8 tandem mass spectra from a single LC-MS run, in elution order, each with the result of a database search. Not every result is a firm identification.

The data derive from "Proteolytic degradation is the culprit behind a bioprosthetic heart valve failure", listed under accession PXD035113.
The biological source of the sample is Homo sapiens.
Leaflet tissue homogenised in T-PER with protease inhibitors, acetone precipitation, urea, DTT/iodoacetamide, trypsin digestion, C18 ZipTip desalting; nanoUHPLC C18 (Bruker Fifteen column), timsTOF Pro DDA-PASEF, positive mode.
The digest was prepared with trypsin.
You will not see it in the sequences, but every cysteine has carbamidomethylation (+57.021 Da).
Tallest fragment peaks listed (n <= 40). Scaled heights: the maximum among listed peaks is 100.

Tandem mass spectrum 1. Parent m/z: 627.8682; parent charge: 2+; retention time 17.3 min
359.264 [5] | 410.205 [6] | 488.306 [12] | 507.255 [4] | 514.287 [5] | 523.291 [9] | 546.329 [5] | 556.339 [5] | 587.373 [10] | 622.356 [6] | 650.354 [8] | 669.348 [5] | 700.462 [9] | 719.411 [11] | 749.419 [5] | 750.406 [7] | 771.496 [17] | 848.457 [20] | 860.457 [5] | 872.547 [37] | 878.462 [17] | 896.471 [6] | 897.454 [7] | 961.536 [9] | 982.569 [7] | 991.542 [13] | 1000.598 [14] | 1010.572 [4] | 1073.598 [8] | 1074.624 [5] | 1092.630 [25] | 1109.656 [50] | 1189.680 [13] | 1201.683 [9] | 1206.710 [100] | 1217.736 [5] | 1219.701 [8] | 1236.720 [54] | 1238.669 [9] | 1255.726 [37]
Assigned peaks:
359.264  y3 +IVK
587.373  y5 +EV
700.462  y6 +I
896.471  b8
650.354  b6-H2O
878.462  b8-H2O
991.542  b9-H2O
Interpretation: AAM(+15.99)KHIEVIVK 30%
Neutral mass: 1253.722 Da

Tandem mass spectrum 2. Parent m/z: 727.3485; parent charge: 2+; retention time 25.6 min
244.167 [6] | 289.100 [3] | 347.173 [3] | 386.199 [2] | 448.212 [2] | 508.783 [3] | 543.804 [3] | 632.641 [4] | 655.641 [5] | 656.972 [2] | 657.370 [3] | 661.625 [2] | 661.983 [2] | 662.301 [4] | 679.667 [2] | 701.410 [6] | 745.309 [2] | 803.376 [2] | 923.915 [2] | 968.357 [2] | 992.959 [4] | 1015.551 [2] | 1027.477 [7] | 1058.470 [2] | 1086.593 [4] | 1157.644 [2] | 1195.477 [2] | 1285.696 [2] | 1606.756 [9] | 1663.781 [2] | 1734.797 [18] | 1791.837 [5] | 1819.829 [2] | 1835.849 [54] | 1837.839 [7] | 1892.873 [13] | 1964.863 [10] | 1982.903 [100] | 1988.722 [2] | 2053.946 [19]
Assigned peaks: none
Interpretation: no confident match
Neutral mass: 1452.682 Da

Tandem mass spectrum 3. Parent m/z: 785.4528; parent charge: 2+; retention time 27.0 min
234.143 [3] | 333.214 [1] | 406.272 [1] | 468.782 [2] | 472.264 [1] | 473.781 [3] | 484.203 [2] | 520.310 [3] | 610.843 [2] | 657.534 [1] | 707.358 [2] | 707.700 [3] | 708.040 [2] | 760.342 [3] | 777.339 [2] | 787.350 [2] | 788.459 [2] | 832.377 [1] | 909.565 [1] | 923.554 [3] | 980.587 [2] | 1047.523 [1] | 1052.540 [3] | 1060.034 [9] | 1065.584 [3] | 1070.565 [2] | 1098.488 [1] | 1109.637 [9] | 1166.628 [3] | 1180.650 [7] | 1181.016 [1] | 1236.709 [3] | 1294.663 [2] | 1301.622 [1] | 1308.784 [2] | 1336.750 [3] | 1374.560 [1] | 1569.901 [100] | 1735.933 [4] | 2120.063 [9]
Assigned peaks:
234.143  y2 +SK
333.214  y3 +V
909.565  b9
980.587  b10 +A
1109.637  b11 +E
1180.650  b12 +A
1336.750  b14 +GV
610.843  b13-NH3++
1569.901  precursor
Interpretation: GILALRDVAAEAGVSK 90%
Modified residues: none
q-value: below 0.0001
Organism: Homo sapiens
Neutral mass: 1568.891 Da

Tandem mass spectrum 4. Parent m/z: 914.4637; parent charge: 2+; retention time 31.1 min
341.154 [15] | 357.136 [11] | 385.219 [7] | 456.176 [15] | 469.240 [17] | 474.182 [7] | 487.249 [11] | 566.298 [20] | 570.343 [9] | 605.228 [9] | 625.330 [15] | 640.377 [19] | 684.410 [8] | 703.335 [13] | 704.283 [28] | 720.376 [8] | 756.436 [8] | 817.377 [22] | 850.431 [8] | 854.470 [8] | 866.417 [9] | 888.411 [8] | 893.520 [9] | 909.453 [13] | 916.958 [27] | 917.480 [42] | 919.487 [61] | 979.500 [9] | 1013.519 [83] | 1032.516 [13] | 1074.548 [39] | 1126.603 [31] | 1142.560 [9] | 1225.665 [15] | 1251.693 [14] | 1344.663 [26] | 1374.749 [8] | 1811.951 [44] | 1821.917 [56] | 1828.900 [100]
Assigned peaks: none
Interpretation: none found
Neutral mass: 1826.913 Da

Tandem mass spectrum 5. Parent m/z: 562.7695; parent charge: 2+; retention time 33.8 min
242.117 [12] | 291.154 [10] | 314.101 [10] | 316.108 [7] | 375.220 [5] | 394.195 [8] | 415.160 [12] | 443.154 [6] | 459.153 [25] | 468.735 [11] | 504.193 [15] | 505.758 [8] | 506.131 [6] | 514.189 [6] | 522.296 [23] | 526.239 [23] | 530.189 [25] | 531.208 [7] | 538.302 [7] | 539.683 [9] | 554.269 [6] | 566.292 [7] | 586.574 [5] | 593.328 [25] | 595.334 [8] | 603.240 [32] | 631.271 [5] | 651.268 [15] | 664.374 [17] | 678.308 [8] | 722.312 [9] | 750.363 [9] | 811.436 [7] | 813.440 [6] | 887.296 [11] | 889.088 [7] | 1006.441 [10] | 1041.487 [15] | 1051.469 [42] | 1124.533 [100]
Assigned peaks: none
Interpretation: no peptide assigned
Neutral mass: 1123.524 Da

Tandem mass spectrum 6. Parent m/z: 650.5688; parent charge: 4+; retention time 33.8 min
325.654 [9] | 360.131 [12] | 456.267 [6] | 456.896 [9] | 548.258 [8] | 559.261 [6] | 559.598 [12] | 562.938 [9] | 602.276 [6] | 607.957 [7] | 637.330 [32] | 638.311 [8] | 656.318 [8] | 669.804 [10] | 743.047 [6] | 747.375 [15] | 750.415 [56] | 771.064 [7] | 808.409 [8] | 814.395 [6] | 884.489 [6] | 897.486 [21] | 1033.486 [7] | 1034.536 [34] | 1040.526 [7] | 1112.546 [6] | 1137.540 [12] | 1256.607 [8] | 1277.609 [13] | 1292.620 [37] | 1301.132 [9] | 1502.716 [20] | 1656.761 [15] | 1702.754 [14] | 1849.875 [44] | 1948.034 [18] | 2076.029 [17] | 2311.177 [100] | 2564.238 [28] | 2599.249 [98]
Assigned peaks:
637.330  y5
750.415  y6 +L
897.486  y7 +F
1034.536  y8 +H
1948.034  y16
747.375  y18+++ +YE
2311.177  y19 +A
771.064  y19+++
360.131  b3 +CQA
669.804  b11++
1702.754  b14 +LNH
2599.249  precursor
Interpretation: CQAYESNRESLLNHFLYEVAR 90%
Modified residues: only the fixed ones
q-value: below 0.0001
Organism: Homo sapiens
Neutral mass: 2598.246 Da

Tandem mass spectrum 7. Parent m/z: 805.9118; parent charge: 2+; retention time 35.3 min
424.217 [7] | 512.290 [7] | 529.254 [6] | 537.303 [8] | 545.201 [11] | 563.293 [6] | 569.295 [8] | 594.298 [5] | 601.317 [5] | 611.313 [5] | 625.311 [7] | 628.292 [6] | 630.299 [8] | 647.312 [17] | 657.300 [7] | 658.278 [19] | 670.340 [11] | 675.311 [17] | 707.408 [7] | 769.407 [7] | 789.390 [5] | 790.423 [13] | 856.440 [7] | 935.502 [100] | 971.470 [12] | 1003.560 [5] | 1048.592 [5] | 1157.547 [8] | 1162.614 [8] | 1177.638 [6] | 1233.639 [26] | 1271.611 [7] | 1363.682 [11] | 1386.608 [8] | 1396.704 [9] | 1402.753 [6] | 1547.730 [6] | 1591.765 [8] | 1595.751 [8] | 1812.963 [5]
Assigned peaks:
1271.611  y12
611.313  b5
935.502  b9
1048.592  b10 +L
1177.638  b11 +E
594.298  b5-NH3
Interpretation: EIPDRGPLGLESGDR 50%
Neutral mass: 1609.809 Da

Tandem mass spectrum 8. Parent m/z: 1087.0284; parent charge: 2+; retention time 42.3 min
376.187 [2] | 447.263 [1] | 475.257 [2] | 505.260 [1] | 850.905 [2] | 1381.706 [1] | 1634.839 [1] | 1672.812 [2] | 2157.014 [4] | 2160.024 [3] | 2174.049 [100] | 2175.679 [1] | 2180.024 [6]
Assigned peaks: none
Interpretation: no reliable match
Neutral mass: 2172.042 Da